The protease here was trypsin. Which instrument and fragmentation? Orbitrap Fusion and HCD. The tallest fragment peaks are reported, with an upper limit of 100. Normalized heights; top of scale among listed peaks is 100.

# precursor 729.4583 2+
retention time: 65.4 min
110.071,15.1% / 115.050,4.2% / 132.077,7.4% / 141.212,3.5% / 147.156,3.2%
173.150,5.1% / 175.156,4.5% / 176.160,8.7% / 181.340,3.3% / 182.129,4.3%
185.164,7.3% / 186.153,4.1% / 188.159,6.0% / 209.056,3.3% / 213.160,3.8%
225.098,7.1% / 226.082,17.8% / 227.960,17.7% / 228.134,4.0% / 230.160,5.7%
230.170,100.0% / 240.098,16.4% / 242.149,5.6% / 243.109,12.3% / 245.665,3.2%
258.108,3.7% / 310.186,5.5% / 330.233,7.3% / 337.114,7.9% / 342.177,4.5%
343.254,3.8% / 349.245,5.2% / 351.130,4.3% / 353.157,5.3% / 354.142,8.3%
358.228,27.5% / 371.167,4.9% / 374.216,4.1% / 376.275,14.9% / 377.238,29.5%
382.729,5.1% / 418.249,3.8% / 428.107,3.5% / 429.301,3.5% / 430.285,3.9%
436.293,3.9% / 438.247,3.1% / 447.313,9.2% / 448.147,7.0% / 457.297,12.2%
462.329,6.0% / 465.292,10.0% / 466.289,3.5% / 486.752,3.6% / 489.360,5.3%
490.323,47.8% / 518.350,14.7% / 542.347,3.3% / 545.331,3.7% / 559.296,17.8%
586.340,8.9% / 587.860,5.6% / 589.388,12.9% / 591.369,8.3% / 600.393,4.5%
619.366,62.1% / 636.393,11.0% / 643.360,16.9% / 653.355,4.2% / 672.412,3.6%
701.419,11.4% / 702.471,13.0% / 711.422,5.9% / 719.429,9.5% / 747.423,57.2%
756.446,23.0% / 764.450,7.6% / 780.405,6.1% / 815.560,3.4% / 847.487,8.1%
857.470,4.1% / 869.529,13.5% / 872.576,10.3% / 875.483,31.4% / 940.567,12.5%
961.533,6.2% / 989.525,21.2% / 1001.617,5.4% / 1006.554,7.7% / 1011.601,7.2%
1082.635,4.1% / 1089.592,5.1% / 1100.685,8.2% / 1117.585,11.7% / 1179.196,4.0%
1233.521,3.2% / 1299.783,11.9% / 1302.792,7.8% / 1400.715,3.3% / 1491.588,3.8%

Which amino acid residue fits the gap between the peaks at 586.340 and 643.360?
For a gap of 57.020, the match is glycine (G), with residue mass 57.021.

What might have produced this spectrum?
[+229.1629]-QVEGILAAAK[+229.1629] (prob. 99%)

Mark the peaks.
376.275: y1; 447.313: y2; 518.350: y3; 589.388: y4; 702.471: y5; 815.560: y6; 872.576: y7; 1001.617: y8; 1100.685: y9; 358.228: b1; 457.297: b2; 586.340: b3; 643.360: b4; 756.446: b5; 869.529: b6; 940.567: b7; 1011.601: b8; 1082.635: b9; 430.285: y2-NH3; 330.233: a1; 429.301: a2; 230.170: intact tag

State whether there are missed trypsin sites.
There are none.

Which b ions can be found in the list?
b1, b2, b3, b4, b5, b6, b7, b8 and b9.